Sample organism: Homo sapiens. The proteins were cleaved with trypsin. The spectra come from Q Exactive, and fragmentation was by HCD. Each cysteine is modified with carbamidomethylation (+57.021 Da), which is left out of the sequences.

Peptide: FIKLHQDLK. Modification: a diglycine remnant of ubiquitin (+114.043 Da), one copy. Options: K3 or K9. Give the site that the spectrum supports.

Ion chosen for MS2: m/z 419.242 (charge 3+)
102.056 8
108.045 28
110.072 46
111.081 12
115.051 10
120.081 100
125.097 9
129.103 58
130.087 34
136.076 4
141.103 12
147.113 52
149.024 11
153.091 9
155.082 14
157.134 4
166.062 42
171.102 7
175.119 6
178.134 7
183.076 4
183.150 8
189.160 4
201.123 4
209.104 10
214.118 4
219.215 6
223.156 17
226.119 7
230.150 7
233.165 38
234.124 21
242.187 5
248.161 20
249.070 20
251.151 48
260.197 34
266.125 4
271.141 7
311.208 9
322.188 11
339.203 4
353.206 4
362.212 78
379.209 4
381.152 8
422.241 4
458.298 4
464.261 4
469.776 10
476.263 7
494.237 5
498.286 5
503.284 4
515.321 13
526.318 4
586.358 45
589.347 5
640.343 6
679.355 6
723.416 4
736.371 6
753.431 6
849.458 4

The modified residue is K3: FIK(+114.04)LHQDLK. K3, not K9, is consistent with y1 at 147.113, y2 at 260.197 and y5 at 640.343.

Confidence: firm, 99%
Ions assigned: 147.113 y1, 260.197 y2, 503.284 y4, 640.343 y5, 498.286 y7(2+), 129.103 y1-18, 130.087 y1-17, 242.187 y2-18, 233.165 a2, 381.152 int HQD, 494.237 int LHQD, 110.072 Imm-H, 120.081 Imm-F
Likely co-fragmented peptide: IHAGPITK, charge 2, m/z 418.75; its peaks: 248.161 y2, 251.151 b2, 322.188 b3, 379.209 b4, 458.298 y4, 476.263 b5, 515.321 y5, 586.358 y6, 589.347 b6, 723.416 y7